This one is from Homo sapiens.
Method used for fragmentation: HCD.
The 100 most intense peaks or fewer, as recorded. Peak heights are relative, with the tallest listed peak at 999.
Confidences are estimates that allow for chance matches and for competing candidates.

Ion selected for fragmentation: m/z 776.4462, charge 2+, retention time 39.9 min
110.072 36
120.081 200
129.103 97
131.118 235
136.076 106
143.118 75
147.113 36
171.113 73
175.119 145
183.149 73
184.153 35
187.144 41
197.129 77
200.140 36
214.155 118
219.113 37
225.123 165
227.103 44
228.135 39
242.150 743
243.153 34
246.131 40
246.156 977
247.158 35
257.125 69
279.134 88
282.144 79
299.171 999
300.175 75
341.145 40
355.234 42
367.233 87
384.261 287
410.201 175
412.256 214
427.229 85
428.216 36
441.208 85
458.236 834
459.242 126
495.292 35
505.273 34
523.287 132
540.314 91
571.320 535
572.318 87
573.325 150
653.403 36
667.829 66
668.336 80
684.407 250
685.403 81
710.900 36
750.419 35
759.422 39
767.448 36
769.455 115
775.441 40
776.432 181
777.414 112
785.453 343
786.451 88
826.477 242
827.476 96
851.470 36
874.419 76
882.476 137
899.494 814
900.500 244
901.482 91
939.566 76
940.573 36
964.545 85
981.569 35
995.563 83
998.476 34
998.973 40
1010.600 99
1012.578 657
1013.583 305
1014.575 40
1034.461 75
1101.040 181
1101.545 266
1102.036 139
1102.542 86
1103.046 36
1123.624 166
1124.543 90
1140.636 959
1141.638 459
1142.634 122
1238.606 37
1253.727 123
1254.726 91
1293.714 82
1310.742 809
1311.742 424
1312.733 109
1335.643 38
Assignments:
143.118: int(GI-CO)
171.113: int(GI)
175.119: y1+
200.140: int(LN-CO)
214.155: a2+
225.123: b2-NH3+
228.135: int(LN)
242.150: b2+
243.153: b2+ isotope
246.156: y2+
247.158: y2+ isotope
282.144: b3-NH3+
299.171: b3+
300.175: b3+ isotope
355.234: int(IQL)
384.261: a4+
412.256: b4+
427.229: int(QGIQ)
441.208: y4-NH3+
458.236: y4+
459.242: y4+ isotope
523.287: b5-NH3+
540.314: b5+
571.320: y5+
572.318: y5+ isotope
653.403: b6+
684.407: y6+
710.900: y13-H2O++
750.419: b7-NH3+
767.448: b7+
785.453: y7+
786.451: y7+ isotope
851.470: b8-NH3+
882.476: y8-NH3+
899.494: y8+
900.500: y8+ isotope
964.545: b9-NH3+
981.569: b9+
1012.578: y9+
1013.583: y9+ isotope
1140.636: y10+
1141.638: y10+ isotope
1142.634: y10+ 2nd isotope
1253.727: y11+
1254.726: y11+ isotope
1293.714: y12-NH3+
1310.742: y12+
1311.742: y12+ isotope
Leading candidate: LQGIQLNTILPDAR (0.99)
Mods: none
Molecular formula: C68H118N20O21
Share of listed intensity explained: 73%
Source protein: Lysosome-associated membrane glycoprotein 1 (LAMP1, P11279)
Residues: 301-314
Protein's organism: Homo sapiens
Measured neutral mass: 1550.878 Da
Order not shown by the fragments: L1-Q2, P11-D12